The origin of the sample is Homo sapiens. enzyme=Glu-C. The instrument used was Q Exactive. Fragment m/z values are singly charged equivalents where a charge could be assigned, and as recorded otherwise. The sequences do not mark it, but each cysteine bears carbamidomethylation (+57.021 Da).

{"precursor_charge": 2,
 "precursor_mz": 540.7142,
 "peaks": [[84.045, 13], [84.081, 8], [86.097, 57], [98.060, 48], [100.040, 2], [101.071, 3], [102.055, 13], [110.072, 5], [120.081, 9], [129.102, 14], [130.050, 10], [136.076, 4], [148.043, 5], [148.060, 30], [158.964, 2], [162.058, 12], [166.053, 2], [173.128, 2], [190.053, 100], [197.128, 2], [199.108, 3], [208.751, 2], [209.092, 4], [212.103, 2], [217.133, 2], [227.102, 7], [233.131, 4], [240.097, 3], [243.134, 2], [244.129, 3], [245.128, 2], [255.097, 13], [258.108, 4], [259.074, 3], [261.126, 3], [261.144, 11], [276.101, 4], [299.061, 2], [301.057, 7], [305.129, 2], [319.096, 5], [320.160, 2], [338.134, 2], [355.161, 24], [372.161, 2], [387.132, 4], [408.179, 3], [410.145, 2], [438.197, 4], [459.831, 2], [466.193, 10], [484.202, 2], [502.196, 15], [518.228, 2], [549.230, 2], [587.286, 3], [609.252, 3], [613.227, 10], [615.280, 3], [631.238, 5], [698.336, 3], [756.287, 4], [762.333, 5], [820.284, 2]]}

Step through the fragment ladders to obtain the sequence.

Precursor at m/z 540.7142 and 2+, hence neutral mass 1079.414 Da.

Beginning at water plus a proton (19.018), read the y ions from the C-terminus:
y1 148.060: +129.042 = E
y2 261.144: +113.084 = L/I
y3 408.179: +147.035 = M(+15.99)
y 762.333: +354.154 = unidentified residues
Step from the final y ion to the whole peptide (MH+): 318.09 = unidentified residues

b-ion ladder, read starting at the N-terminus, from a single proton (1.007):
b1 190.053: +189.046 = M(+15.99) with the terminal +42.01
b2 319.096: +129.043 = E
b 820.284: +501.188 = unidentified residues
Remaining mass between the last b ion and MH+ - H2O: 242.13 = maybe E + L/I, or K + N; order not shown

Result: (+42.01)-M(+15.99)E(354.154 Da)M(+15.99)LE, incomplete where a mass is shown. L stands for leucine or isoleucine, which have the same mass.

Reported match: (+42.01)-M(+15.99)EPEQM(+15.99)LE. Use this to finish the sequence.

354.154 = PEQ (calculated 354.154)
Calculated mass 1079.415 Da; observed 1079.414 Da.

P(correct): 99%
Ions assigned: 84.045 is Imm-E-H2O, 86.097 is Imm-L/I, 101.071 is Imm-Q, 102.055 is Imm-E, 130.050 is y1-H2O, 148.060 is y1, 162.058 is a1, 190.053 is b1, 199.108 is int. EP-CO, 209.092 is int. EP-H2O, 227.102 is int. EP, 233.131 is int. M(+15.99)L-CO, 240.097 is int. EQ-H2O, 243.134 is y2-H2O, 255.097 is b2-CH4SO, 258.108 is int. EQ, 261.126 is int. M(+15.99)L, 261.144 is y2, 276.101 is int. QM(+15.99), 319.096 is b2, 355.161 is int. PEQ, 408.179 is y3, 484.202 is int. EPEQ, 502.196 is int. PEQM(+15.99), 518.228 is y4-H2O, 609.252 is b5-CH4SO, 615.280 is int. PEQM(+15.99)L, 698.336 is y6-CH4SO, 756.287 is b6-CH4SO, 762.333 is y6, 820.284 is b6